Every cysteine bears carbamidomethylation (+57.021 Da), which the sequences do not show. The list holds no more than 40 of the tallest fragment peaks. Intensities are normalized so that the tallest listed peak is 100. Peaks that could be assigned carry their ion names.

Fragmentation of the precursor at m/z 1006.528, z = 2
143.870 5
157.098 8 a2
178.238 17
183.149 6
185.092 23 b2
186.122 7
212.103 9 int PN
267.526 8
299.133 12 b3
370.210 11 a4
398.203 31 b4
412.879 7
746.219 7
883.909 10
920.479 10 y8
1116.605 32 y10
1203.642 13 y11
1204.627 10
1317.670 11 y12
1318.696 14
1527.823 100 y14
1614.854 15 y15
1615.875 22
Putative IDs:
* SPNVSPINSPVSLQNSLMK (confidence 90%)
Mods: none
Formula: C86H146N24O29S
Explained intensity: 71%
Bonds covered: 8 of 18
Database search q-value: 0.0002
Protein: Histone-lysine N-methyltransferase 2C-like (LOC113500809, A0A7E5W9Z4)
Location: 3513-3531
Organism: Trichoplusia ni
Stretches of unproven order: S1-P2, P6-I7, P10-V11, S12-K19

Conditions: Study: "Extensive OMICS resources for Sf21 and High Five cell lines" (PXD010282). Species listed for the study: Spodoptera frugiperda and Trichoplusia ni. The sample: strain: High Five; material: cells; extract: tryptic peptides, high pH reversed-phase prefractionated; method: MaxQuant Andromeda peak list, HCD FTMS. The proteins underwent trypsin digestion. Multiply charged fragments may be listed at their singly charged m/z, since the data were charge-deconvoluted.